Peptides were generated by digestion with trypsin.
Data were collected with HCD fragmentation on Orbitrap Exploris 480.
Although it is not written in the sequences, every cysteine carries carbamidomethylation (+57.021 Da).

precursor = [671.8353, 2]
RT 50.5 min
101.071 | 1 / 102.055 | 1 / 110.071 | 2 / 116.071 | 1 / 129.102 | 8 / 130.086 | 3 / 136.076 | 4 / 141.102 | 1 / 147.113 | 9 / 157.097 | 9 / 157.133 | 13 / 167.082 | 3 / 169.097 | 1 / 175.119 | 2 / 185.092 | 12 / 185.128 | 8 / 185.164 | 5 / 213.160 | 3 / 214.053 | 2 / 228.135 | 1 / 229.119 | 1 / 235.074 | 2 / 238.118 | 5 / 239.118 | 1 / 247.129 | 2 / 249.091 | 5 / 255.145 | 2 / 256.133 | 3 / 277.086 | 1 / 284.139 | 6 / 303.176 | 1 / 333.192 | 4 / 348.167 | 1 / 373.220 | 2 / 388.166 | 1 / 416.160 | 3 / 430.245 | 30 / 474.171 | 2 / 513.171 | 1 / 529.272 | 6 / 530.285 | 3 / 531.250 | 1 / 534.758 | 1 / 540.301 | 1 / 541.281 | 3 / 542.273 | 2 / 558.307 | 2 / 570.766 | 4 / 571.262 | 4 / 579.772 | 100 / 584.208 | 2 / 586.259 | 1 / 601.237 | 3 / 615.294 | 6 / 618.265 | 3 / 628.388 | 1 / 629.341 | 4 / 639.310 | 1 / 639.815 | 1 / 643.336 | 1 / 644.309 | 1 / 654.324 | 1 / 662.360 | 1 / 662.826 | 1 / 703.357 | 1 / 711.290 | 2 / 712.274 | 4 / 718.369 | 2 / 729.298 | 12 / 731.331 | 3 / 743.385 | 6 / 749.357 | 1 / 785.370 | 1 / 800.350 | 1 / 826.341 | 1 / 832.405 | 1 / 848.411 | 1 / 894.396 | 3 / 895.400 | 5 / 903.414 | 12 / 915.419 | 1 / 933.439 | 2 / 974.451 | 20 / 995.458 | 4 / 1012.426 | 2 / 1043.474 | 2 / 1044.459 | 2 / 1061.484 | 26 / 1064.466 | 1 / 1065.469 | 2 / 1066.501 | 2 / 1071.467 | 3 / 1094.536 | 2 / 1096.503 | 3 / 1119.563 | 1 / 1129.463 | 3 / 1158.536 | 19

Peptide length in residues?
The peptide has 12 residues.

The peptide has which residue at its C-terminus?
Lysine (K)

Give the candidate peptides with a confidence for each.
* LAPSACNAQPWK (confidence 99%)

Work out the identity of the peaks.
[(147.113, "y1"), (333.192, "y2"), (430.245, "y3"), (558.307, "y4"), (629.341, "y5"), (743.385, "y6"), (903.414, "y7"), (974.451, "y8"), (1061.484, "y9"), (531.250, "y9++"), (1158.536, "y10"), (579.772, "y10++"), (615.294, "y11++"), (185.128, "b2"), (129.102, "y1-H2O"), (130.086, "y1-NH3"), (541.281, "y4-NH3"), (1043.474, "y9-H2O"), (1044.459, "y9-NH3"), (570.766, "y10-H2O++"), (571.262, "y10-NH3++"), (157.133, "a2"), (662.826, "parent-H2O++"), (141.102, "int. AP-CO"), (157.097, "int. PS-CO"), (167.082, "int. PS-H2O"), (169.097, "int. AP"), (185.092, "int. PS"), (284.139, "int. PW"), (416.160, "int. PSAC"), (601.237, "int. PSACNA"), (101.071, "imm(Q)")]

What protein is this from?
Nitroreductase family protein (KQP59_03695, A0AA46UDL6, Bacteroides thetaiotaomicron), residues 36 to 47; number of other genes with the same peptide: 13.

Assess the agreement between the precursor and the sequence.
Theoretical m/z = 671.8323, thus error = +4.5 ppm.